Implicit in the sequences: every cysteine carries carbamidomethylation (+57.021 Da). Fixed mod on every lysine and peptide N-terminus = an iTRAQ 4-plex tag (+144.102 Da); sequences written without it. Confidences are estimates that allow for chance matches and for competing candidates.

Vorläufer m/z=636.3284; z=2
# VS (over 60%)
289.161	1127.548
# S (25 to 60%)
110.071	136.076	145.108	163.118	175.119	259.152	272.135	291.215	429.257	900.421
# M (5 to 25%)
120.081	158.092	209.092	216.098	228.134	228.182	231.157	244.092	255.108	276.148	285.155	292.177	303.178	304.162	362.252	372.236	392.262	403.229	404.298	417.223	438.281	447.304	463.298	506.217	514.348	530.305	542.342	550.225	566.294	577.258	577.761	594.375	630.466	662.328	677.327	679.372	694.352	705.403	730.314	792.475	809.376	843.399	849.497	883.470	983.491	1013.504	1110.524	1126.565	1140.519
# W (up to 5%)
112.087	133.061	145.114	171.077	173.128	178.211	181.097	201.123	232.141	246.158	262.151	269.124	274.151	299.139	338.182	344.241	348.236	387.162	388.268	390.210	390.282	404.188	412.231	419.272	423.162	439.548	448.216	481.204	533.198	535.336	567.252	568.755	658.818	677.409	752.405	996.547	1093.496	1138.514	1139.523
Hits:
1. NLGLYYDNR (almost certain, 99%)
Modifications: only the fixed ones; Intensity explained: 45%; Bonds covered: 8 of 8; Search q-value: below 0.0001; Protein match: Ubiquitin-protein ligase E3A (Ube3a, O08759); Protein positions: 485-493; Protein's organism: Mus musculus; Neutral mass: 1270.642 Da; Stretches of unproven order: none
Peak identities: 175.119 [y1]; 289.161 [y2]; 404.188 [y3]; 567.252 [y4]; 730.314 [y5]; 843.399 [y6]; 900.421 [y7]; 1013.504 [y8]; 259.152 [b1]; 372.236 [b2]; 429.257 [b3]; 542.342 [b4]; 705.403 [b5]; 983.491 [b7]; 158.092 [y1-NH3]; 272.135 [y2-NH3]; 387.162 [y3-NH3]; 550.225 [y4-NH3]; 412.231 [b3-NH3]; 231.157 [a1]; 344.241 [a2]; 514.348 [a4]; 677.409 [a5]; 112.087 [imm. R-NH3]; 136.076 [imm. Y]; 145.108 [intact tag]

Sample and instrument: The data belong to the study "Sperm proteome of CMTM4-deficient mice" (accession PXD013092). The material is from Mus musculus. Sample details: material: sperm; itraq mix: Cmtm4 knockout and wild type. The protease here was trypsin. Mass spectrometer used: Q Exactive.